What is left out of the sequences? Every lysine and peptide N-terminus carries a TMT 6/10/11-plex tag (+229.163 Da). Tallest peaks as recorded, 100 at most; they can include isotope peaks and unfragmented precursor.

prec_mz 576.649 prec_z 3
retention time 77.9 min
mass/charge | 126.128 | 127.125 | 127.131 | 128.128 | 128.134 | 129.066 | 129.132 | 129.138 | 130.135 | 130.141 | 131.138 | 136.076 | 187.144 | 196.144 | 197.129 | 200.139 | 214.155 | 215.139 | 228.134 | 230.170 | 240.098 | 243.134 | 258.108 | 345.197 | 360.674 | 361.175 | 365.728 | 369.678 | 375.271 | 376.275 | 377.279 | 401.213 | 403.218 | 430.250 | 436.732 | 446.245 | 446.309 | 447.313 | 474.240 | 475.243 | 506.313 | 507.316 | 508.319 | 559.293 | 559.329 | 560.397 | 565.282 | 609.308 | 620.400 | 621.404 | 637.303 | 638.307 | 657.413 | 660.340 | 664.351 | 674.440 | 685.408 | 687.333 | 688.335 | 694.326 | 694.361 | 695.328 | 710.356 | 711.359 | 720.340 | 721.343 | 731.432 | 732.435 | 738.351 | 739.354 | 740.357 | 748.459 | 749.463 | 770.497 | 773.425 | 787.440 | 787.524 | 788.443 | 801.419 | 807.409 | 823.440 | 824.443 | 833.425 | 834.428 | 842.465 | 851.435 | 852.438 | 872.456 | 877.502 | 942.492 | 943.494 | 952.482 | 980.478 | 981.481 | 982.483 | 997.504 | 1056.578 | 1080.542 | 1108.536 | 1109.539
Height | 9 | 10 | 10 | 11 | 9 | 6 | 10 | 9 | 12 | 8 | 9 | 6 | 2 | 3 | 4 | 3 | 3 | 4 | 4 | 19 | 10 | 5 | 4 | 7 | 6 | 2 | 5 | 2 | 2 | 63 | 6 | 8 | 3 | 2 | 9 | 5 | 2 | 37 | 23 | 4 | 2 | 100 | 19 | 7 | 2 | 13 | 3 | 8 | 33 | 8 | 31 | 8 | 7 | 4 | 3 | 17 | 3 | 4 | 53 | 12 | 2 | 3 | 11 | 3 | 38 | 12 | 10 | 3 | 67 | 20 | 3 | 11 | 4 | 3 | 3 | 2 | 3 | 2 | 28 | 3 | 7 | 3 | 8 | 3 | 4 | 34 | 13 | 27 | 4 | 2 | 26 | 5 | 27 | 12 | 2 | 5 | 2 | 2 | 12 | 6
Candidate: DEYTLEQIMK (confidence 0.99)
Calculated monoisotopic mass: 1726.9217 Da
Explained intensity: 70%
Cleavages seen: 9 of 9
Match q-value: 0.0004
Measured neutral mass: 1726.925 Da
Assignments: 376.275 is y(1) +K, 507.316 is y(2) +M, 620.400 is y(3) +I, 748.459 is y(4) +Q, 877.502 is y(5) +E, 345.197 is b(1) +D, 474.240 is b(2) +E, 637.303 is b(3) +Y, 738.351 is b(4) +T, 851.435 is b(5) +L, 980.478 is b(6) +E, 1108.536 is b(7) +Q, 731.432 is y(4)-NH3, 430.250 is y(5)-H2O^2, 720.340 is b(4)-H2O, 833.425 is b(5)-H2O, 446.245 is a(2), 609.308 is a(3), 710.356 is a(4), 823.440 is a(5), 952.482 is a(6), 1080.542 is a(7), 187.144 is int TL-CO, 197.129 is int TL-H2O, 215.139 is int TL, 240.098 is int EQ-H2O, 243.134 is int LE, 258.108 is int EQ, 136.076 is imm. Y, 230.170 is tag ion, 126.128 is reporter, 127.125 is reporter, 127.131 is reporter, 128.128 is reporter, 128.134 is reporter, 129.132 is reporter, 129.138 is reporter, 130.135 is reporter, 130.141 is reporter, 131.138 is reporter, 377.279 is y(1) isotope, 475.243 is b(2) isotope, 508.319 is y(2) isotope, 621.404 is y(3) isotope, 638.307 is b(3) isotope, 711.359 is a(4) isotope, 721.343 is b(4)-H2O isotope, 732.435 is y(4)-NH3 isotope, 739.354 is b(4) isotope, 740.357 is b(4) 2nd isotope, 749.463 is y(4) isotope, 824.443 is a(5) isotope, 834.428 is b(5)-H2O isotope, 852.438 is b(5) isotope, 981.481 is b(6) isotope, 982.483 is b(6) 2nd isotope, 1109.539 is b(7) isotope

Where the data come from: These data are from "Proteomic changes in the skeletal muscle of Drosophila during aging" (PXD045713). This one is from Drosophila melanogaster. Conditions of this sample: run type: fraction series; strain: w1118; material: thorax (skeletal muscle), male; mixed conditions: age 1 week and 8 weeks; fraction: 11. The proteins were cleaved with trypsin. Spectra were acquired by HCD fragmentation; the instrument was Orbitrap Fusion.